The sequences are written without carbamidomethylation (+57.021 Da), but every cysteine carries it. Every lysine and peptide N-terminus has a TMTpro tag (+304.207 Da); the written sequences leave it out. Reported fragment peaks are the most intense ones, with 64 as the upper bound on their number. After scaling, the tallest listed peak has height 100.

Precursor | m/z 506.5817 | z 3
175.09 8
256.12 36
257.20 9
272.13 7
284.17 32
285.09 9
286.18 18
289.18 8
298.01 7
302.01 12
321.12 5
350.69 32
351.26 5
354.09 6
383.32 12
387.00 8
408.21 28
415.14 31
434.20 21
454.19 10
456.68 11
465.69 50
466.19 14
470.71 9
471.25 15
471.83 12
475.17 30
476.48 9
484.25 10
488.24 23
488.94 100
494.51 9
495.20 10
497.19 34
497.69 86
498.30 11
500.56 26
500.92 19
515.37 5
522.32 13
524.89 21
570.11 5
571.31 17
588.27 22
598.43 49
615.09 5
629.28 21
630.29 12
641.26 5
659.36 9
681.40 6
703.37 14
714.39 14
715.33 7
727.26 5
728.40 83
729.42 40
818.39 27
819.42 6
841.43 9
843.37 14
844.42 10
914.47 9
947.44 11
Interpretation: EHEDDLWNR
Estimated probability: 99%
Mods: only the fixed ones
Chemical formula: C59[13C]7H97N17[15N]2O22
Calculated mass: 1516.7231 Da
Explained intensity: 28%
Bonds covered: 8 of 8
Measured neutral mass: 1516.723 Da
Identified fragments:
465.69,b5^2+
350.69,b3^2+
475.17,y3
408.21,b4^2+
818.39,y6
500.56,precursor-H2O^3+
588.27,y4
434.20,b1
286.18,b2^2+ or y4-NH3^2+
571.31,b2
703.37,y5
522.32,b6^2+
456.68,b5-H2O^2+
947.44,y7
289.18,y2
175.09,y1
272.13,y2-NH3
819.42,y6 isotope

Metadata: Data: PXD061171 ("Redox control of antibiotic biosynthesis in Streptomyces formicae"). Sampled organism(s): Streptomyces formicae. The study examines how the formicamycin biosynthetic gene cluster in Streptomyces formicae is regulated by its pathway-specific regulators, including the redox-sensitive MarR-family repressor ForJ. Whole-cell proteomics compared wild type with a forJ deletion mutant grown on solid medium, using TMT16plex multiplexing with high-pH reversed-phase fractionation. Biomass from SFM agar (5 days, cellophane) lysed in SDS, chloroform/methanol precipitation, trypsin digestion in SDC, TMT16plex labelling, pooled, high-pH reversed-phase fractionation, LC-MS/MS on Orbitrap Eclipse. Sample conditions: material: whole-cell biomass; medium: SFM agar; time: 5 days growth. enzyme=trypsin. MS2 spectra: CID, acquired on Orbitrap Eclipse. MS2 resolution: low (0.5 m/z tolerance).